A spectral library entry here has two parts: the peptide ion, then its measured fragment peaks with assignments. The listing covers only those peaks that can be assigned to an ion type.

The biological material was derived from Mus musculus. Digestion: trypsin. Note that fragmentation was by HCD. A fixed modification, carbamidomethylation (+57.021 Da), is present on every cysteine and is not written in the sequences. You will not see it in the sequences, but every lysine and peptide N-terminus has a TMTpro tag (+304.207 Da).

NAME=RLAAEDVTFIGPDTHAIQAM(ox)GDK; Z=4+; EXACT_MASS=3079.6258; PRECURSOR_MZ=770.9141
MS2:
120.081 → 0.461 [imm(F)]; 211.119 → 0.152 [int(TH-CO)]; 213.087 → 0.139 [int(PD)]; 239.114 → 0.166 [int(TH)]; 305.215 → 0.159 [cleaved tag]; 310.151 → 0.186 [int(THA)]; 314.134 → 0.157 [int(PDT)]; 451.321 → 1.000 [y1]
480.775 → 0.770 [b6++]; 566.347 → 0.260 [y2]; 571.829 → 0.200 [b8-H2O++]; 580.832 → 0.350 [b8++]; 623.368 → 0.610 [y3]; 645.364 → 0.167 [b9-H2O++]; 654.368 → 0.618 [b9++]; 667.027 → 0.392 [b16+++]
667.359 → 0.532 [b16+++ iso1]; 696.368 → 0.170 [y10++]; 706.406 → 0.340 [y4-CH4SO]; 710.912 → 0.316 [b10++]; 711.410 → 0.452 [b10++ iso1]; 739.420 → 0.477 [b11++]; 739.922 → 0.510 [b11++ iso1]; 766.663 → 0.284 [precursor-NH3++++]
777.442 → 0.524 [y5-CH4SO]; 830.917 → 0.146 [y13++]; 841.439 → 0.488 [y5]; 845.461 → 0.188 [b13++]; 895.985 → 0.189 [b14++]; 905.500 → 0.352 [y6-CH4SO]; 960.546 → 0.140 [b6]; 969.501 → 0.546 [y6]
1018.586 → 0.169 [y7-CH4SO]; 1019.588 → 0.194 [y7-CH4SO iso1]; 1082.581 → 0.137 [y7]; 1083.589 → 0.151 [y7 iso1]; 1153.619 → 0.185 [y8]; 1160.664 → 0.164 [b8]; 1279.735 → 0.144 [a9]; 1307.724 → 0.241 [b9]
$$$$
Assignment confidence: 0.99

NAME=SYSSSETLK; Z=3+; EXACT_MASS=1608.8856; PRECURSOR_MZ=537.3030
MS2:
136.076 → 0.076 [imm(Y)]; 187.144 → 0.113 [int(TL-CO)]; 189.087 → 0.017 [int(SE-CO)]; 199.071 → 0.076 [int(SE-H2O)]; 215.139 → 0.028 [int(TL)]; 217.082 → 0.055 [int(SE)]; 282.706 → 0.036 [y2++]; 300.119 → 0.053 [int(SET-H2O)]
305.214 → 0.031 [cleaved tag]; 318.130 → 0.015 [int(SET)]; 392.247 → 0.065 [b1]; 432.263 → 0.015 [y5-H2O++]; 451.320 → 1.000 [y1]; 519.294 → 0.022 [y7-H2O++]; 531.300 → 0.056 [precursor-H2O+++]; 555.311 → 0.151 [b2]
564.405 → 0.382 [y2]; 614.348 → 0.015 [a3]; 624.332 → 0.065 [b3-H2O]; 642.343 → 0.166 [b3]; 647.443 → 0.016 [y3-H2O]; 665.453 → 0.240 [y3]; 701.380 → 0.025 [a4]; 711.364 → 0.148 [b4-H2O]
729.375 → 0.255 [b4]; 776.485 → 0.038 [y4-H2O]; 788.412 → 0.028 [a5]; 794.496 → 0.032 [y4]; 798.397 → 0.183 [b5-H2O]; 816.407 → 0.192 [b5]; 917.455 → 0.031 [a6]; 927.439 → 0.031 [b6-H2O]
945.450 → 0.210 [b6]; 1028.487 → 0.192 [b7-H2O]; 1046.497 → 0.111 [b7]
$$$$
Assignment confidence: 0.99

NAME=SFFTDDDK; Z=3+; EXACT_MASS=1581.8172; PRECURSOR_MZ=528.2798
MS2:
120.081 → 1.000 [imm(F)]; 189.087 → 0.053 [int(TD-CO)]; 199.071 → 0.021 [int(TD-H2O)]; 203.066 → 0.083 [int(DD-CO)]; 217.082 → 0.147 [int(TD)]; 221.128 → 0.026 [int(FT-CO)]; 231.061 → 0.119 [int(DD)]; 231.113 → 0.050 [int(FT-H2O)]
249.123 → 0.033 [int(FT)]; 305.214 → 0.135 [cleaved tag]; 314.099 → 0.024 [int(TDD-H2O)]; 332.109 → 0.076 [int(TDD)]; 346.088 → 0.037 [int(DDD)]; 392.247 → 0.195 [b1]; 447.136 → 0.024 [int(TDDD)]; 451.320 → 0.683 [y1]
511.321 → 0.094 [a2]; 521.305 → 0.087 [b2-H2O]; 539.315 → 0.812 [b2]; 548.336 → 0.020 [y2-H2O]; 566.347 → 0.476 [y2]; 658.389 → 0.171 [a3]; 663.363 → 0.048 [y3-H2O]; 681.374 → 0.386 [y3]
686.384 → 0.701 [b3]; 759.436 → 0.025 [a4]; 769.421 → 0.058 [b4-H2O]; 778.390 → 0.086 [y4-H2O]; 787.432 → 0.128 [b4]; 796.401 → 0.277 [y4]; 879.439 → 0.039 [y5-H2O]; 897.448 → 0.065 [y5]
902.459 → 0.076 [b5]
$$$$
Assignment confidence: 0.99

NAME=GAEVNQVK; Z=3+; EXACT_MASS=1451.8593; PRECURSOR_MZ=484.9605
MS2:
214.119 → 0.082 [int(VN)]; 226.164 → 0.012 [y1++]; 243.109 → 0.091 [int(NQ)]; 305.215 → 0.030 [cleaved tag]; 342.178 → 0.021 [int(VNQ)]; 362.236 → 0.035 [b1]; 405.279 → 0.017 [a2]; 433.274 → 0.189 [b2]
451.320 → 1.000 [y1]; 534.322 → 0.051 [a3]; 550.389 → 0.370 [y2]; 562.315 → 0.859 [b3]; 633.391 → 0.051 [a4]; 643.375 → 0.071 [b4-H2O]; 661.384 → 0.429 [b4]; 661.422 → 0.044 [y3-NH3]
678.448 → 0.052 [y3]; 747.433 → 0.016 [a5]; 775.427 → 0.191 [b5]; 886.461 → 0.049 [b6-NH3]; 903.488 → 0.088 [b6]
$$$$
Assignment confidence: 0.99